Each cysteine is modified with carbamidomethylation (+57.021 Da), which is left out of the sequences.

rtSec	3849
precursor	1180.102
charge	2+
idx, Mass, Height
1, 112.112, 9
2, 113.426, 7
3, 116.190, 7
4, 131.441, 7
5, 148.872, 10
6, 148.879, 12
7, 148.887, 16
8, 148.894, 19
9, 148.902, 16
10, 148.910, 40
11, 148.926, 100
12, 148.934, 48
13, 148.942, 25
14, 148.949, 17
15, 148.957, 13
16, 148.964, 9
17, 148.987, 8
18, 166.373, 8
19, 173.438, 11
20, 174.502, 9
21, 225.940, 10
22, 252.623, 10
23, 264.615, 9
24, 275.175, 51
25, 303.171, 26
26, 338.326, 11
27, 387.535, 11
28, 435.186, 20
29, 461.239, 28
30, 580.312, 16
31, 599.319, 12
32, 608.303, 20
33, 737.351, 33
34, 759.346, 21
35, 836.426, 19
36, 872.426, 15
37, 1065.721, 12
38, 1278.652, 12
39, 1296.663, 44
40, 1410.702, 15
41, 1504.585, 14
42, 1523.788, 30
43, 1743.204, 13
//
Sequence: [+26.0157]-YLTGFEVLNPDLVICHLDSK
Certainty: 90%
Modified residues: an acetaldehyde adduct on the N-terminus
Theoretical neutral mass: 2358.1930 Da
Explained intensity: 43%
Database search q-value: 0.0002
Protein match: DNA-directed RNA polymerase subunit alpha (rpoA, A0A2G8I966)
Protein positions: 118-137
Stretches of unproven order: Y1-L2, T3-G4, P10-V13, H16-K20
Peak annotations:
275.18 → a(2)
303.17 → b(2)
435.19 → internal-TGFE
461.24 → b(4)
580.31 → a(5)
599.32 → y(5)
608.30 → b(5)
737.35 → b(6)
759.35 → y(6)
836.43 → b(7)
872.43 → y(7)
1278.65 → y(11)-H2O
1296.66 → y(11)
1410.70 → y(12)
1523.79 → y(13)

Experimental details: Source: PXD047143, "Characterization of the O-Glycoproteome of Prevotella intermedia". The sample under study is from Prevotella intermedia ATCC 25611 = DSM 20706. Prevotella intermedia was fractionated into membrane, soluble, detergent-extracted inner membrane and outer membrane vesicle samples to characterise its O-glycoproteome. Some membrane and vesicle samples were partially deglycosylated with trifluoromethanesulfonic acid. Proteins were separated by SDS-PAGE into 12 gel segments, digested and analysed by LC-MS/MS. Sample conditions: strain: ATCC 25611. The peptides come from proteins digested with trypsin. Spectra from Orbitrap Fusion Lumos.